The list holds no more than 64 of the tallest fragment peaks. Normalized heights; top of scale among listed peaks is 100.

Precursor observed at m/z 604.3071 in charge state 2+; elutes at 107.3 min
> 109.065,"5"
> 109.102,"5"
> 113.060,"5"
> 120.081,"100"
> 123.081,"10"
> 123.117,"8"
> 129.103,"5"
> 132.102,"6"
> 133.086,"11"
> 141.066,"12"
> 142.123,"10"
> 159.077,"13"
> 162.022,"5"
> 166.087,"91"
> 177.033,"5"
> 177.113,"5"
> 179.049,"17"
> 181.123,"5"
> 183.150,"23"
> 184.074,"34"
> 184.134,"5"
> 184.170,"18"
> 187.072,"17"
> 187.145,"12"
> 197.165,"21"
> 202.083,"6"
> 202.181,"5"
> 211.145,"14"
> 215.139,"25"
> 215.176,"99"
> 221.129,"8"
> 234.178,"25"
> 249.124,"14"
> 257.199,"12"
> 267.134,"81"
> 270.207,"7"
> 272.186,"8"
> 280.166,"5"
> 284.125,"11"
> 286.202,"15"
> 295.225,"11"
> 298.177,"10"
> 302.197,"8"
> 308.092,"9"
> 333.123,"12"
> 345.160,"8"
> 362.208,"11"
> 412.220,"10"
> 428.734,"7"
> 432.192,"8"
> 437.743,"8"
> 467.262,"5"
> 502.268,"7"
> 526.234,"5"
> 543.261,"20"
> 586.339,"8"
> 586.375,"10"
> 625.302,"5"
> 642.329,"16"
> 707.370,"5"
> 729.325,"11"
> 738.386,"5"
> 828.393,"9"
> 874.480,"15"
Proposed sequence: ADPLSNMVLTF (confidence 99%)
Calculated mass: 1206.5955 Da; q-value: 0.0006; Measured neutral mass: 1206.600 Da; Order taken from the database: A1-D2, L4-M7
Marked peaks: 120.081 imm(F); 159.077 a(2); 166.087 y(1); 187.072 b(2); 249.124 y(2)-H2O; 267.134 y(2); 280.166 int. PLS-H2O; 284.125 b(3); 298.177 int. PLS; 333.123 int. SNM; 345.160 int. NMV; 362.208 y(3)-H2O; 412.220 int. PLSN; 432.192 int. SNMV; 543.261 int. PLSNM; 642.329 int. PLSNMV; 729.325 b(7); 828.393 b(8)

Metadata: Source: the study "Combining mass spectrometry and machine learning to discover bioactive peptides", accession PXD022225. Species: Mus musculus. No protease was added before measurement. How were the ions fragmented? By HCD.